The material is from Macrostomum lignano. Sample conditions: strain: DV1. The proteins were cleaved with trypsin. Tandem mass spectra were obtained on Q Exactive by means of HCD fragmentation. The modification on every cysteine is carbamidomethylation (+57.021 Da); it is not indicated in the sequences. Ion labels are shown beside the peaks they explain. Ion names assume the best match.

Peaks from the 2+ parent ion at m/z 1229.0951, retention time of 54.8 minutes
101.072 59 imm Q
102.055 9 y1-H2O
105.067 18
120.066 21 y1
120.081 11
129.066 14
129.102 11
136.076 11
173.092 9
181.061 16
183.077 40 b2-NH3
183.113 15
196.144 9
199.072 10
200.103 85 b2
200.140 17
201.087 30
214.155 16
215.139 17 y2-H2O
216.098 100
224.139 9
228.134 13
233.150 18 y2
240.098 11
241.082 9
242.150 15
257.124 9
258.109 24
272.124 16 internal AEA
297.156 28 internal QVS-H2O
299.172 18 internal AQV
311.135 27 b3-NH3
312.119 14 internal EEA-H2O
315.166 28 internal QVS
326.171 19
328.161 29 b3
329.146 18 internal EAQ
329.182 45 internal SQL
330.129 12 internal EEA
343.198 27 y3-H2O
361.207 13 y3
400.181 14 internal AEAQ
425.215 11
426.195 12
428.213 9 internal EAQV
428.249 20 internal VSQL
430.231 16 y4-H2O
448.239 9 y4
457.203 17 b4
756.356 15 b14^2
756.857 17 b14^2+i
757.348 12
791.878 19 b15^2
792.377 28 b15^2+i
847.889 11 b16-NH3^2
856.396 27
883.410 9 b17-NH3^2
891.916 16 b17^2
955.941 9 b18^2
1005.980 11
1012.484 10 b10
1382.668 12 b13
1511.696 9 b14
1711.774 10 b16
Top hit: AQQEGGDLGRQLEEAEAQVSQLT
Confidence: confident
Modified residues: none
Error: -0.9 ppm
Intensity explained: 62%
Cleavages seen: 14 of 22
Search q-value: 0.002
Precursor neutral mass: 2456.176 Da
Cleavage: one end was not made by the enzyme
Stretches of unproven order: A1-Q2, G5-R10, Q11-E13